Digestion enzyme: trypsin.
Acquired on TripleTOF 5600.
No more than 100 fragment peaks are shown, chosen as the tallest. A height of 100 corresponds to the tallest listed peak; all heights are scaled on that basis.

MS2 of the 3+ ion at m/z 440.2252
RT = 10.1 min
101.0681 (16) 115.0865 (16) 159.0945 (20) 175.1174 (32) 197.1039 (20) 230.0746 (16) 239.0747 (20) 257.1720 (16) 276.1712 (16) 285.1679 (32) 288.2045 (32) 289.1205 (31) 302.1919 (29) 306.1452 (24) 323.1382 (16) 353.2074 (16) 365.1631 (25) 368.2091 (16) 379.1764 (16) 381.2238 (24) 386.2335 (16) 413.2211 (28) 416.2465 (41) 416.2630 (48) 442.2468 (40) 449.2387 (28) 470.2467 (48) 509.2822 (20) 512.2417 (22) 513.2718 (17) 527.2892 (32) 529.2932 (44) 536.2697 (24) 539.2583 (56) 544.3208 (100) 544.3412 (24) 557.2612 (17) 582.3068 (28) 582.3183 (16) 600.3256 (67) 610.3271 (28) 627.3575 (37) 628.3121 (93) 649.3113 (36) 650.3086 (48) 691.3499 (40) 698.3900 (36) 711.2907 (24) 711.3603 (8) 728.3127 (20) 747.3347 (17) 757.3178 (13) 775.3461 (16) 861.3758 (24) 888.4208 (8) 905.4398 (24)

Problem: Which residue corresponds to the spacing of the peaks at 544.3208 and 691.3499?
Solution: The gap amounts to 147.0291; the matching residue is methionine (M) with oxidation at residue mass 147.0354.

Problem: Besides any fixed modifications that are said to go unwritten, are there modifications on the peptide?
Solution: Yes, the peptide bears oxidation on M8.

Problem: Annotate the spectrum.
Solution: 175.12 = y1 +R | 288.20 = y2 +L | 416.26 = y3 +Q | 544.32 = y4 +Q | 691.35 = y5 +M[Oxidation] | 285.17 = b3 +RGA | 413.22 = b4 +Q | 470.25 = b5 +G | 557.26 = b6 +S | 628.31 = b7 +A | 775.35 = b8 +M[Oxidation] | 527.29 = y4-NH3 | 627.36 = y5-CH4SO | 698.39 = y6-CH4SO | 888.42 = y8-H2O | 197.10 = b2-NH3 | 539.26 = b6-H2O | 306.15 = b7-NH3 2+ | 757.32 = b8-H2O | 379.18 = b8-H2O 2+ | 257.17 = a3 | 442.25 = a5 | 600.33 = a7 | 101.07 = imm(Q)

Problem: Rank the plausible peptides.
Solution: RGAQGSAM[Oxidation]QQLR
Confidence: confident